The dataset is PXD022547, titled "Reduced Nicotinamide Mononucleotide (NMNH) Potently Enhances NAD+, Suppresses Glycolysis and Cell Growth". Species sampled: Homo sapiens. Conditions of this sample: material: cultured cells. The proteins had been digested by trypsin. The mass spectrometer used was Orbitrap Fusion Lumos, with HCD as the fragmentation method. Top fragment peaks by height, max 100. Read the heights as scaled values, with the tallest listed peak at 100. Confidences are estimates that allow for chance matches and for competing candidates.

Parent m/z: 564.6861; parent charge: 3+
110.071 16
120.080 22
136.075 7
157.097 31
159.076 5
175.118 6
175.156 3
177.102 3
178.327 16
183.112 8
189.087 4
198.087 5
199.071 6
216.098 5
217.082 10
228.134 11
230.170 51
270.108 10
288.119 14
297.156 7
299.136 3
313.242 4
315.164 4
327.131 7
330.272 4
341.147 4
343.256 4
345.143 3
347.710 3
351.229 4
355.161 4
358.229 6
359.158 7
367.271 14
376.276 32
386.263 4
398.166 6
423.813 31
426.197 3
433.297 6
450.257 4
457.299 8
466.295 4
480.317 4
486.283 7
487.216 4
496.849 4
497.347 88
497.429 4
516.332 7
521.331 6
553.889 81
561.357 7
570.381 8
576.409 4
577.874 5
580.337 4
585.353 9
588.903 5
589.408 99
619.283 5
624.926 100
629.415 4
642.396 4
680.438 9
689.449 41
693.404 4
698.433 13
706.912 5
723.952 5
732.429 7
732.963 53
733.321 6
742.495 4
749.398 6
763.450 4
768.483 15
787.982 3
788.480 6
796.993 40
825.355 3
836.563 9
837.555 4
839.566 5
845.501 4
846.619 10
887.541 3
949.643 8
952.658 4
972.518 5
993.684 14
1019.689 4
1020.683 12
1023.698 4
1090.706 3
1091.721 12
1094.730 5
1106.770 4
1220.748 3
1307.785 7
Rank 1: VGASEAALFLK(+229.16)K(+229.16)
Probability: 0.99
Monoisotopic mass: 1691.0387 Da
Precursor mass error: -1.3 ppm
Share of listed intensity explained: 70%
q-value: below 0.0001
Protein match: Epidermal growth factor receptor substrate 15-like 1 (EPS15L1, Q9UBC2)
Residues: 34-45
Organism: Homo sapiens
Observed mass: 1691.036 Da
Order not fixed by the main ion series: none
Assignments: 376.276 = y1, 367.271 = y2²⁺, 846.619 = y3, 423.813 = y3²⁺, 993.684 = y4, 497.347 = y4²⁺, 1106.770 = y5, 553.889 = y5²⁺, 589.408 = y6²⁺, 624.926 = y7²⁺, 689.449 = y8²⁺, 732.963 = y9²⁺, 768.483 = y10²⁺, 796.993 = y11²⁺, 157.097 = b2, 228.134 = b3, 315.164 = b4, 680.438 = y8-H2O²⁺, 723.952 = y9-H2O²⁺, 787.982 = y11-H2O²⁺, 788.480 = y11-NH3²⁺, 297.156 = b4-H2O, 426.197 = b5-H2O, 159.076 = internal-AS, 189.087 = internal-SE-CO, 198.087 = internal-GAS-H2O, 199.071 = internal-SE-H2O, 216.098 = internal-GAS, 217.082 = internal-SE, 270.108 = internal-ASE-H2O, 288.119 = internal-ASE, 345.143 = internal-GASE, 359.158 = internal-ASEA, 120.080 = F immonium, 230.170 = intact tag